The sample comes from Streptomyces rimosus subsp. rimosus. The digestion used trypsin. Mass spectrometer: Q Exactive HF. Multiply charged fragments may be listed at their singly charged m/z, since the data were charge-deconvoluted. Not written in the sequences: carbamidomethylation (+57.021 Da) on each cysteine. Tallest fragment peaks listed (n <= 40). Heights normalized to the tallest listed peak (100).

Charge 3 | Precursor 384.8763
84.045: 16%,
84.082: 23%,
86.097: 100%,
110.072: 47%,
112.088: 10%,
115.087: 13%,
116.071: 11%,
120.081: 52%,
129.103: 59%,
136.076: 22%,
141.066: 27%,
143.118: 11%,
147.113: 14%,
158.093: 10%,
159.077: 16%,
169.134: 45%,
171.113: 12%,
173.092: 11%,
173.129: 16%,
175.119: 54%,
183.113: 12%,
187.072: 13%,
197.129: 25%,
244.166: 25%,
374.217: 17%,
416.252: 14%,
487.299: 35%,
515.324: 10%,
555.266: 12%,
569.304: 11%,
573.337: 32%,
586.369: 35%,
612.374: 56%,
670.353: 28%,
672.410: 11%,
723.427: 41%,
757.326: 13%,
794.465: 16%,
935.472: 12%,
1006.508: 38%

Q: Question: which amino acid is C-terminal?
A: Arginine, i.e. R.

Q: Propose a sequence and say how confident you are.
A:
* ADTAAHVLAQR: very high, 99%

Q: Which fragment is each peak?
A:
m/z 86.097: L/I immonium
m/z 175.119: y1
m/z 110.072: H immonium
m/z 723.427: y6
m/z 586.369: y5
m/z 487.299: y4
m/z 374.217: y3
m/z 794.465: y7
m/z 84.045: Q-NH3 immonium
m/z 159.077: a2
m/z 187.072: b2
m/z 158.093: y1-NH3
m/z 112.088: R-NH3 immonium

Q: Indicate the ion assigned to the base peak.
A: m/z 86.097 is labelled L/I immonium, which refers to the immonium ion of leucine or isoleucine.